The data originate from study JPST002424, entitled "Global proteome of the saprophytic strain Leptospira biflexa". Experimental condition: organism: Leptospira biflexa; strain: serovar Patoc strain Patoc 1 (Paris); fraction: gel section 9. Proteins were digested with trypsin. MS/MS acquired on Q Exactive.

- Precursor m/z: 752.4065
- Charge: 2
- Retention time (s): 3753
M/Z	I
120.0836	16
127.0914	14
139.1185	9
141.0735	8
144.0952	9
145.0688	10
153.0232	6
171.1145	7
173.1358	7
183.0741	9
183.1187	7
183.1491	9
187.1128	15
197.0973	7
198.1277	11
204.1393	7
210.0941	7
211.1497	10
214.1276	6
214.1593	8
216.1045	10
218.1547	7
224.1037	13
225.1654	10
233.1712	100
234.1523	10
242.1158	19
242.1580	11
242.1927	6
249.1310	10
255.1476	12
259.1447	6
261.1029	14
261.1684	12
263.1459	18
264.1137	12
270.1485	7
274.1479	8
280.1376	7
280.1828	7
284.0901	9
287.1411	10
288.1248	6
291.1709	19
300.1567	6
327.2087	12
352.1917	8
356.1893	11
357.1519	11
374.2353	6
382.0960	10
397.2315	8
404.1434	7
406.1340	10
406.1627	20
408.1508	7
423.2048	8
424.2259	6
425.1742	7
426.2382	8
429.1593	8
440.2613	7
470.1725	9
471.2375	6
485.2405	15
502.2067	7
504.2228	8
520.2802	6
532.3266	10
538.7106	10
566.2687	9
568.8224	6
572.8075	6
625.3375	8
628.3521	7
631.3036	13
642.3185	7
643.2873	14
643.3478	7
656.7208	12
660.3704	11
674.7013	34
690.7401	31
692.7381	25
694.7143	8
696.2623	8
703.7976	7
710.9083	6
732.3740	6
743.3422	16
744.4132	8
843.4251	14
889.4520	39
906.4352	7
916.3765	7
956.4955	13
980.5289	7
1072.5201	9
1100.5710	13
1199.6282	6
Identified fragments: 234.1523: y(2)+ | 291.1709: y(3)+ | 532.3266: y(5)+ | 889.4520: y(9)+ | 261.1684: b(2)+ | 1100.5710: b(11)+ | 274.1479: y(3)-NH3+ | 233.1712: a(2)+ | 120.0836: immonium F
Putative peptide: FISGPLGGDQQIGSK
Certainty: secure
Modifications: none
Calculated mass: 1502.7729 Da
Error: +17.0 ppm
Explained intensity: 20%
Bond coverage: 6 of 14
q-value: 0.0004
Precursor neutral mass: 1502.798 Da